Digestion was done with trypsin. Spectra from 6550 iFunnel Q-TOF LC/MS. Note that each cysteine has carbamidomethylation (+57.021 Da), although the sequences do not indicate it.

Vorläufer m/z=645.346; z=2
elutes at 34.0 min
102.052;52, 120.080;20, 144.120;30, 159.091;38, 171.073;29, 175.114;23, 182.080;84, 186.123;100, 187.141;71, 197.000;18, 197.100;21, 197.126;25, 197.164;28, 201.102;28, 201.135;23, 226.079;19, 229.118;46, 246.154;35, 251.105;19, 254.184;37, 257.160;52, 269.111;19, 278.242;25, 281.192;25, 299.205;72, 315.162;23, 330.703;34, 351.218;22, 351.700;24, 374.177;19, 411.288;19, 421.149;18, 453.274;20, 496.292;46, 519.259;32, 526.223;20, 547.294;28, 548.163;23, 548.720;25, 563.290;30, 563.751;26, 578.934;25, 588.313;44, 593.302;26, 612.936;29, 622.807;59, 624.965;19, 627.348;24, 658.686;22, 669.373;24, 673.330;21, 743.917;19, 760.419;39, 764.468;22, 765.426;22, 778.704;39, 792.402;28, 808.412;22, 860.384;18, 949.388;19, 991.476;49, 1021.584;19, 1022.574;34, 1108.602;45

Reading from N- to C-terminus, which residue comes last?
Tyrosine, i.e. Y.

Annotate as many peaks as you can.
182.080 (y1); 269.111 (y2); 526.223 (y4); 991.476 (y9); 186.123 (b2); 299.205 (b3); 453.274 (b5); 764.468 (b8); 1021.584 (b10); 1108.602 (b11); 251.105 (y2-H2O); 281.192 (b3-H2O); 159.091 (W immonium)

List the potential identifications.
GKLPGPTLWASY, probability 99%

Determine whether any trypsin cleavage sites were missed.
1; cleavage was missed after K2.